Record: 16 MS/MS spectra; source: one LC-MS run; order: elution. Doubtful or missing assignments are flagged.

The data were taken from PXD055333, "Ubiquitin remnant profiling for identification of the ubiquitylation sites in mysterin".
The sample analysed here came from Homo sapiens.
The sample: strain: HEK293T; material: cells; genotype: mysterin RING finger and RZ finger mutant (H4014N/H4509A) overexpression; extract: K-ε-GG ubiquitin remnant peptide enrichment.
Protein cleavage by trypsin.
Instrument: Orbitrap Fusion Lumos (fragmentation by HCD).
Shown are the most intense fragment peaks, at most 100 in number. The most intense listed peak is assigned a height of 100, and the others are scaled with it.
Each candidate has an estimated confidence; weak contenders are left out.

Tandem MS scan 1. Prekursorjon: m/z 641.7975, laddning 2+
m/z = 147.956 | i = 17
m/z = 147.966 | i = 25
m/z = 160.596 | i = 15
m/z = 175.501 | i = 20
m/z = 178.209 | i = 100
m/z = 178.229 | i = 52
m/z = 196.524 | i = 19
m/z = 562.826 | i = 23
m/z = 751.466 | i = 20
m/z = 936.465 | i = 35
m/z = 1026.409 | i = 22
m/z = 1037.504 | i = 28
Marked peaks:
936.47: y7
1037.50: y8 +T
Putative IDs:
- MNTGEK(+114.04)TTMR (60%)

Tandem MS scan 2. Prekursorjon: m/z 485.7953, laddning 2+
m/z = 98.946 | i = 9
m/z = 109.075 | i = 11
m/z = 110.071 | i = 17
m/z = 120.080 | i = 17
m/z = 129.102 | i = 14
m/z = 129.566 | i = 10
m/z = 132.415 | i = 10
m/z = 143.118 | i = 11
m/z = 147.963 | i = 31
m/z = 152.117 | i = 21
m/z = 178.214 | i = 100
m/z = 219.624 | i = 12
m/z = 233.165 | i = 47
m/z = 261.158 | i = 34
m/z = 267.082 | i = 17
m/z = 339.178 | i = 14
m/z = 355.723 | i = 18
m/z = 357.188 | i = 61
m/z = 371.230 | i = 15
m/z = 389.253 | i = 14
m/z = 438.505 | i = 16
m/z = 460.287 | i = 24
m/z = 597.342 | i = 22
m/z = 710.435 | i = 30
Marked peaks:
389.25: y2 +K(+114.04)K
460.29: y3 +A
597.34: y4 +H
710.44: y5 +L
355.72: y5++
261.16: b2 +FI
129.10: y1-H2O
233.17: a2
110.07: Imm-H
120.08: Imm-F
Putative IDs:
- FILHAK(+114.04)K (95%)
Modified residues: a diglycine remnant of ubiquitin on K6
Share of listed intensity explained: 41%
Organism: Homo sapiens
Order taken from the database: F1-I2, K6-K7

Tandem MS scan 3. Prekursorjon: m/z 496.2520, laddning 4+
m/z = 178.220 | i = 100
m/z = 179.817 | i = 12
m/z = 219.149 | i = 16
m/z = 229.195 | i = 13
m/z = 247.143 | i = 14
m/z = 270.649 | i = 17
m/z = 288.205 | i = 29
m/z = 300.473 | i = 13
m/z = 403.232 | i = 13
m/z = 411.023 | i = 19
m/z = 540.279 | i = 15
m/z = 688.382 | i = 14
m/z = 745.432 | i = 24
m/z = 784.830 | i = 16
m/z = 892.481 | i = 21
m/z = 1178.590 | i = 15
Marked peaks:
288.21: y2 +IR
403.23: y3 +D
540.28: y4 +H
270.65: y4++
Putative IDs:
- REEK(+114.04)YEKEVHHDIR (30%)
- REEKYEK(+114.04)EVHHDIR (25%)
The peaks do not settle the modification site.

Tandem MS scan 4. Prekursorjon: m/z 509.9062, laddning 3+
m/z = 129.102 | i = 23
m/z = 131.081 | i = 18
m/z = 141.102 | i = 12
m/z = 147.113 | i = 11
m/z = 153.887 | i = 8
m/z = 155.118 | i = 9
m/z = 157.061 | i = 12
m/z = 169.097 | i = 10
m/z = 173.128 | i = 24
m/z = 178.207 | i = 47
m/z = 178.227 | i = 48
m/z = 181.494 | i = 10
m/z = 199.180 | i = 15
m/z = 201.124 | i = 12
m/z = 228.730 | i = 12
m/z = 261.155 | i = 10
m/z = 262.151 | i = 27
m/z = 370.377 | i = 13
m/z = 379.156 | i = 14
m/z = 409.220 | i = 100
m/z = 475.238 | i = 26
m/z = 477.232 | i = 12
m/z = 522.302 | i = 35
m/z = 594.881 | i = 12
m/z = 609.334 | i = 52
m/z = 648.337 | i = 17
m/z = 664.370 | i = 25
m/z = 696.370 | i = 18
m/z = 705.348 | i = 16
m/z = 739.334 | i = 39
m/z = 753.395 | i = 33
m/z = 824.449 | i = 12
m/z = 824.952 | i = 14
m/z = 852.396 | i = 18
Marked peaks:
262.15: y2 +SR
409.22: y3 +F
522.30: y4 +L
609.33: y5 +S
696.37: y6 +S
753.40: y7 +G
379.16: b7-H2O++
Putative IDs:
- DK(+114.04)ESGGSGSSLFSR (90%)
Modified residues: a diglycine remnant of ubiquitin on K2
Share of listed intensity explained: 37%
Organism: Homo sapiens
Order taken from the database: D1-S7, S13-R14

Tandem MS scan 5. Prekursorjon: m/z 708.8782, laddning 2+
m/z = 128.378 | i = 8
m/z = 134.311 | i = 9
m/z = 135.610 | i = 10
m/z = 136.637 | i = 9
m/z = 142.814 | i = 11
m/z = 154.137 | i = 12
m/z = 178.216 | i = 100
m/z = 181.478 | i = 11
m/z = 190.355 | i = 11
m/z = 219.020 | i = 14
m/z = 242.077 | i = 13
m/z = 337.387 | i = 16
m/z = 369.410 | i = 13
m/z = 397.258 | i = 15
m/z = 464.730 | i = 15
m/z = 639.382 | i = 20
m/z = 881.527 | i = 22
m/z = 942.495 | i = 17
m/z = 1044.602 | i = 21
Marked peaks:
397.26: y3 +LHK
639.38: y5 +EL
881.53: y6 +K(+114.04)
1044.60: y7 +Y
242.08: b3-H2O
Putative IDs:
- DSGLYK(+114.04)ELLHK (90%)
Modified residues: a diglycine remnant of ubiquitin on K6
Share of listed intensity explained: 26%
Organism: Homo sapiens
Order taken from the database: D1-L4, E7-L8, L9-K11

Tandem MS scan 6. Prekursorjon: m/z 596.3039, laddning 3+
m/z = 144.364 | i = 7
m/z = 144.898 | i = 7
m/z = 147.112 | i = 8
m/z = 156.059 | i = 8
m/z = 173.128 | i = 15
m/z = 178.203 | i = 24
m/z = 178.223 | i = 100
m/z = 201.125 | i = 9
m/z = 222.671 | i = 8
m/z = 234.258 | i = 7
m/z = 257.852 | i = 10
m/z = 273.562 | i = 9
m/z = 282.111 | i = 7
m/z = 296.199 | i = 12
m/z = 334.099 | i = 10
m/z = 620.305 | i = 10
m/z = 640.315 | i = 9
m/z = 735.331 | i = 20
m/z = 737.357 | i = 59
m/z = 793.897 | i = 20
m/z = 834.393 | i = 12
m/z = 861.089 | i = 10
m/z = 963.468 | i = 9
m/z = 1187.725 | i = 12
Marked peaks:
147.11: y1 +K
620.31: y5
735.33: y6 +D
834.39: y7 +V
737.36: y12++
793.90: y13++ +L
201.13: b2 +VT
296.20: b3-H2O
173.13: a2
Putative IDs:
- VTLPDGK(+114.04)QVDAESWK (90%)
Modified residues: a diglycine remnant of ubiquitin on K7
Share of listed intensity explained: 41%
Organism: Homo sapiens
Order taken from the database: V1-T2, P4-Q8, A11-W14

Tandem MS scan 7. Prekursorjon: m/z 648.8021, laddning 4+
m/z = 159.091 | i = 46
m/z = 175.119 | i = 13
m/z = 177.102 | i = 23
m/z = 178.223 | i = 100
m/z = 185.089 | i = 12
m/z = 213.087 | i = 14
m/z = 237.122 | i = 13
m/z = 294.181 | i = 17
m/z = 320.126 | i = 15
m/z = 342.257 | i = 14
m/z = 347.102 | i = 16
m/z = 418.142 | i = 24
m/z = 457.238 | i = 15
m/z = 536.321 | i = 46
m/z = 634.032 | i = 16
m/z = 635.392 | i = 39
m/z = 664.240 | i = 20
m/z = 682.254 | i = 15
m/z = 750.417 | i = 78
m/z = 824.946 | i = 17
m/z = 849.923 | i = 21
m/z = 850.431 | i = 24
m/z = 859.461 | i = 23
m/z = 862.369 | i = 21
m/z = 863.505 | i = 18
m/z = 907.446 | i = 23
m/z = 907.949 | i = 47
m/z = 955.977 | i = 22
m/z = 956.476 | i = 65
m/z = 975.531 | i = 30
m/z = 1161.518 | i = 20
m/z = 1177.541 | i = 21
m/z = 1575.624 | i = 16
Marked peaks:
294.18: y2 +FK
536.32: y3 +K(+114.04)
635.39: y4 +V
750.42: y5 +D
863.51: y6 +L
849.92: y12++
907.45: y13++ +D
955.98: y14++ +P
682.25: b6
664.24: b6-H2O
237.12: a2
347.10: int C(+57.02)GE
418.14: int C(+57.02)GEA
159.09: Imm-W
850.43: y12++ 13C
907.95: y13++ 13C
Putative IDs:
- YTC(+57.02)GEAPDYDRSQWLDVK(+114.04)FK (90%)
Modified residues: carbamidomethylation on C3 and a diglycine remnant of ubiquitin on K18
Share of listed intensity explained: 52%
Organism: Homo sapiens
Order taken from the database: Y1-A6, Y9-W14, F19-K20

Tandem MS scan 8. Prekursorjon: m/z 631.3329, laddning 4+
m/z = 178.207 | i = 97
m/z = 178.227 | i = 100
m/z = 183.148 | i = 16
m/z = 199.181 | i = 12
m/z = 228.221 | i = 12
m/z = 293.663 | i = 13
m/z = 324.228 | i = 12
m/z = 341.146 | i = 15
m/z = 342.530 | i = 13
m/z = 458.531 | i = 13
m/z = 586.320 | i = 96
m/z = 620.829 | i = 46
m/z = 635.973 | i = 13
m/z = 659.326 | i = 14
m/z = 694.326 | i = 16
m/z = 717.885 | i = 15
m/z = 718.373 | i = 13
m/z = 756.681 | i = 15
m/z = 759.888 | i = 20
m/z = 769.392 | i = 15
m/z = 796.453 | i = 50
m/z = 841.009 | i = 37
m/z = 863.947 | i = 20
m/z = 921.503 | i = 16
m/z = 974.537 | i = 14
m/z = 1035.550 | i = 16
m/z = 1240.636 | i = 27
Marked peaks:
586.32: y5
293.66: y5++
796.45: y7 +PL
769.39: b5
1240.64: b10
620.83: b10++
717.89: b12++ +PP
863.95: b14++ +YE
341.15: int PEN
Putative IDs:
- FLEHK(+114.04)GPVFAPPYEPLPENVK (90%)
Modified residues: a diglycine remnant of ubiquitin on K5
Share of listed intensity explained: 40%
Organism: Homo sapiens
Order taken from the database: F1-K5, G6-A10, Y13-E14, P15-L16, P17-K21

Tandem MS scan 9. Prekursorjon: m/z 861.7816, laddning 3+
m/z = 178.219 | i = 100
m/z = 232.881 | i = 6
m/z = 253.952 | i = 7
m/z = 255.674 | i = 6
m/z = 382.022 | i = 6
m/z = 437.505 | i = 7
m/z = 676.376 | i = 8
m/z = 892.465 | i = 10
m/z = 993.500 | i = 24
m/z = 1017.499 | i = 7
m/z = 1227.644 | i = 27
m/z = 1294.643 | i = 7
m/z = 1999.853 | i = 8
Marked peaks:
676.38: y6
892.47: y8 +ES
993.50: y9 +T
1294.64: y12 +STI
Putative IDs:
- K(+114.04)TTKESLAQTSSTITESLMGISR (30%)
- KTTK(+114.04)ESLAQTSSTITESLMGISR (30%)
The peaks do not settle the modification site.

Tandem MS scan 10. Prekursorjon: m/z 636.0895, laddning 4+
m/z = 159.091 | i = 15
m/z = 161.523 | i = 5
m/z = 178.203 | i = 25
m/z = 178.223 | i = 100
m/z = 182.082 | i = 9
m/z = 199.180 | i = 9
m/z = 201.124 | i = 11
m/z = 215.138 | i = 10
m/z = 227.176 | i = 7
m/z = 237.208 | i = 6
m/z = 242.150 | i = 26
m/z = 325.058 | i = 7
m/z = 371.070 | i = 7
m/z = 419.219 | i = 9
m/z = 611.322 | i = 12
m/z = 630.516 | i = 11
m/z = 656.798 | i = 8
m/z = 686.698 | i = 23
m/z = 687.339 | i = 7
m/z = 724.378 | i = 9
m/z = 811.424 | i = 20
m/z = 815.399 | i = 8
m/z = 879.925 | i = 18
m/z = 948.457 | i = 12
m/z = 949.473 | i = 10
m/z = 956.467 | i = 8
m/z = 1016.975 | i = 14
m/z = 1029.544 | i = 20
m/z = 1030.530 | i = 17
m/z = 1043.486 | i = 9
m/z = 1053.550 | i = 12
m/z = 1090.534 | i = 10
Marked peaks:
724.38: y6
811.42: y7 +S
1053.55: y8 +K(+114.04)
611.32: y10++ +PA
1029.54: y17++
686.70: y17+++
242.15: b3 +AGL
Putative IDs:
- AGLLEPEVFHLNPAK(+114.04)SDTITFK (90%)
Modified residues: a diglycine remnant of ubiquitin on K15
Share of listed intensity explained: 26%
Organism: Homo sapiens
Order taken from the database: A1-L3, L4-E5, P6-N12, P13-A14, D17-K22

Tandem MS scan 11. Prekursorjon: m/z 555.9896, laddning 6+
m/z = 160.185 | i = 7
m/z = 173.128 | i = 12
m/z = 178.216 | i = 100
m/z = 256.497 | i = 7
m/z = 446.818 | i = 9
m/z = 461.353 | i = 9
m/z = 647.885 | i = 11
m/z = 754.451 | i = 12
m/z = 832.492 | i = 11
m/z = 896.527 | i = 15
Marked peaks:
754.45: y14++
832.49: y16++ +GV
896.53: y18++ +GA
Putative IDs:
- VVLK(+114.04)SKDDQVTVIGAGVTLHEALAAAELLKK (30%)
- VVLKSK(+114.04)DDQVTVIGAGVTLHEALAAAELLKK (30%)
The peaks do not settle the modification site.

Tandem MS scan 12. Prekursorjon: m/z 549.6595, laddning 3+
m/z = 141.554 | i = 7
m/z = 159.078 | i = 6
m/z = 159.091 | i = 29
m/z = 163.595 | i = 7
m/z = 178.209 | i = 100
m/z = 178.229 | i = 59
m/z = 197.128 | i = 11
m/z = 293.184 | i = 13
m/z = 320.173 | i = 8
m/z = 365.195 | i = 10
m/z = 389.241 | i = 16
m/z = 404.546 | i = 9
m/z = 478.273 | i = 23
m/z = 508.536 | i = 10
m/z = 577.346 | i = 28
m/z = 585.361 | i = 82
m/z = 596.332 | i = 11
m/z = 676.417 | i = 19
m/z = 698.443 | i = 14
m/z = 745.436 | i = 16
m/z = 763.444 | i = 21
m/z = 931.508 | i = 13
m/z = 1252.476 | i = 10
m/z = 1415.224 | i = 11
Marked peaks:
389.24: y3 +LEK
585.36: y5 +PV
293.18: y5++
698.44: y6 +L
365.20: b3 +NLH
478.27: b4 +L
577.35: b5 +V
676.42: b6 +V
763.44: b7 +S
745.44: b7-H2O
931.51: b8-H2O
197.13: int PV
159.09: Imm-W
Putative IDs:
- NLHLVVSWLPVLEK (99%)
Modified residues: none
Share of listed intensity explained: 55%
Organism: Homo sapiens
Order taken from the database: N1-H3, P10-V11, L12-K14

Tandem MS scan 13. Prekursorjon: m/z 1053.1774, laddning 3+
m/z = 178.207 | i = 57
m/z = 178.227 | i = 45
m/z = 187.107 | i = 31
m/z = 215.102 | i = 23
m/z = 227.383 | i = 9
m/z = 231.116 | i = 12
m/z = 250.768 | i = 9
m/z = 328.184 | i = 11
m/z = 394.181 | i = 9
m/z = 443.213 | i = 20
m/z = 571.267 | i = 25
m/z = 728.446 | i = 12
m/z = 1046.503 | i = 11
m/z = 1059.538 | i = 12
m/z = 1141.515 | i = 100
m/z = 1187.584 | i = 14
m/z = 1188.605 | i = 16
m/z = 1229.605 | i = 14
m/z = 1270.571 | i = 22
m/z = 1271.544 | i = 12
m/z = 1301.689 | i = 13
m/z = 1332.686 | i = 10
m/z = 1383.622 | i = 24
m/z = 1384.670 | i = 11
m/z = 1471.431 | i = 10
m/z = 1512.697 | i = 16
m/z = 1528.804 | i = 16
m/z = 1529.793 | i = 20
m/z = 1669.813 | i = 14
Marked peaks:
1141.52: y9
571.27: y9++
1270.57: y10 +E
1383.62: y11 +L
1512.70: y12 +E
215.10: b2 +DV
328.18: b3 +L
443.21: b4 +D
1229.61: b21++
187.11: a2
Putative IDs:
- DVLDIEQFSTVK(+114.04)GVELEPTDQDFYQK (90%)
Modified residues: a diglycine remnant of ubiquitin on K12
Share of listed intensity explained: 48%
Organism: Homo sapiens
Order taken from the database: D1-V2, I5-V14, P18-Q21, D22-K26

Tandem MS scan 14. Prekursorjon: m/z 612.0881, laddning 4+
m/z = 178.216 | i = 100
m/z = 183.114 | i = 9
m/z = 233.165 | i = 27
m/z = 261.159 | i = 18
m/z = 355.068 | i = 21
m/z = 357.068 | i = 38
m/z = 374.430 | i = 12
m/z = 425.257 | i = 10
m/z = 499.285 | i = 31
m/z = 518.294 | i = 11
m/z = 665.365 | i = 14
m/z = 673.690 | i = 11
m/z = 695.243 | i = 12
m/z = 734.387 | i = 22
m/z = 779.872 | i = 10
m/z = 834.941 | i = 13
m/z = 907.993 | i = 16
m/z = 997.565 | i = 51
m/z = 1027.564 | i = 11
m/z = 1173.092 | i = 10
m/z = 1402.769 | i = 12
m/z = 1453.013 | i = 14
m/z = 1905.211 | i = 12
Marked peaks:
425.26: y3 +HLR
997.57: y8
499.29: y8++
734.39: y12++
907.99: y15++ +FSL
261.16: b2 +LF
518.29: b5 +VTG
665.37: y5-NH3
233.17: a2
Putative IDs:
- LFVTGLFSLNQDIPAFKEHLR (90%)
Modified residues: none
Share of listed intensity explained: 41%
Organism: Homo sapiens
Order taken from the database: L1-F2, V3-G5, F7-L9, N10-I13, P14-E18, H19-R21

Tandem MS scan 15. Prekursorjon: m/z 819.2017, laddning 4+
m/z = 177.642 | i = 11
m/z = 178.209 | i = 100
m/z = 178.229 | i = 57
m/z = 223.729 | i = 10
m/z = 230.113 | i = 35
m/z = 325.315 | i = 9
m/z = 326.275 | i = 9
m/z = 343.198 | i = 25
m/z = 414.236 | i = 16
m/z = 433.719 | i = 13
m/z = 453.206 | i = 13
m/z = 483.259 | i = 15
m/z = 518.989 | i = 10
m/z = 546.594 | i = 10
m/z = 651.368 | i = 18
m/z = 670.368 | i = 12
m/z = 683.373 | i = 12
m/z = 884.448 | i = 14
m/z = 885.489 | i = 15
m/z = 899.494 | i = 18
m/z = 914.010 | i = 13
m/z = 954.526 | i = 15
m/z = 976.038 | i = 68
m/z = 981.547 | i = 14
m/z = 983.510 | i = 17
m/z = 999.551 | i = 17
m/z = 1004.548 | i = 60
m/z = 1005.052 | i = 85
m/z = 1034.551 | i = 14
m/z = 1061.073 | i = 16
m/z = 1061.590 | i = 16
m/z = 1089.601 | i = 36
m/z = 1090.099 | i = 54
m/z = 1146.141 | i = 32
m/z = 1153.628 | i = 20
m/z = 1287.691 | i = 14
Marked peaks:
976.04: y17++
1004.55: y18++ +G
1089.60: y20++ +GI
1146.14: y21++ +L
230.11: b2 +TQ
343.20: b3 +I
414.24: b4 +A
884.45: b9
983.51: b10 +V
1153.63: b12 +LG
1005.05: y18++ 13C
1090.10: y20++ 13C
Putative IDs:
- TQIAPGSQTVLGIGPGPADLIDKVTGHLK(+114.04)LY (60%)
- TQIAPGSQTVLGIGPGPADLIDK(+114.04)VTGHLKLY (30%)
The peaks do not settle the modification site.
Organism: Homo sapiens

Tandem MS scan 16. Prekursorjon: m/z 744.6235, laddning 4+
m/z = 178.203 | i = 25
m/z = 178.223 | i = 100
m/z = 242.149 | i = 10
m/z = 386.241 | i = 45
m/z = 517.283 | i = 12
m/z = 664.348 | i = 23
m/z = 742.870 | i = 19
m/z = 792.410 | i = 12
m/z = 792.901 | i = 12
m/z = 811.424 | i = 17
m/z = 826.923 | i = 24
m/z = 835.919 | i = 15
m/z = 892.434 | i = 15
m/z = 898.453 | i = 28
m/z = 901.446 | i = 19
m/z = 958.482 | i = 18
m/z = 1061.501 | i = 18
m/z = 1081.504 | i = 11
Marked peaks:
386.24: y4
517.28: y5 +M
664.35: y6 +F
811.42: y7 +F
898.45: y8 +S
1061.50: y9 +Y
742.87: b13++
792.41: b14++ +V
835.92: b15++ +S
901.45: b16++ +M
826.92: b15-H2O++
892.43: b16-H2O++
Putative IDs:
- TEHKLEITM(+15.99)LSQGVSMLYSFFMPAAK (90%)
Modified residues: oxidation on M9
Share of listed intensity explained: 59%
Organism: Homo sapiens
Order taken from the database: T1-G13, P23-K26